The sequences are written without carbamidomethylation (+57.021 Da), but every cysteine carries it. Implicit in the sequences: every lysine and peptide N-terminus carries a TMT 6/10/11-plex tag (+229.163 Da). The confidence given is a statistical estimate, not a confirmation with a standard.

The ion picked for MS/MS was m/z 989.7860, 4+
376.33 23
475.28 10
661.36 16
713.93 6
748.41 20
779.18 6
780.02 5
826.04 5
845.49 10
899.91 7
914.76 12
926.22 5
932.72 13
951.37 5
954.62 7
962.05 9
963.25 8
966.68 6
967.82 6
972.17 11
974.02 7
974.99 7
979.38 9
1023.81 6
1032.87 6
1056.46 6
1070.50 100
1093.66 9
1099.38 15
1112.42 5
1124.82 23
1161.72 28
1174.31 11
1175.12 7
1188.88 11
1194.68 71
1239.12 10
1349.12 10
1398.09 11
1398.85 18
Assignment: VADVSISEVTTLLGNVHSPVVEGYVGENISGEVK (probable)
Modified residues: only the fixed ones
Molecular formula: C169[13C]8H289N41[15N]2O58
Monoisotopic mass: 3955.1196 Da
Error: -1.2 ppm
Organism: Mus musculus
What each peak is: y1 (376.33), y2 (475.28), y4 (661.36), y5 (748.41), b16++ (914.76), b17-H2O++ (974.02), b29+++ (1070.50), b20++ (1124.82), y9 (1161.72), b21++ (1174.31), b22++ (1239.12), b24++ (1349.12), b25++ (1398.09)

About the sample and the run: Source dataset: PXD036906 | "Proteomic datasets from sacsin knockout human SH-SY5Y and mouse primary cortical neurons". The sample originates from Mus musculus. Protease used: trypsin. Fragmentation used: CID. Fragment m/z values are accurate only to about 0.5.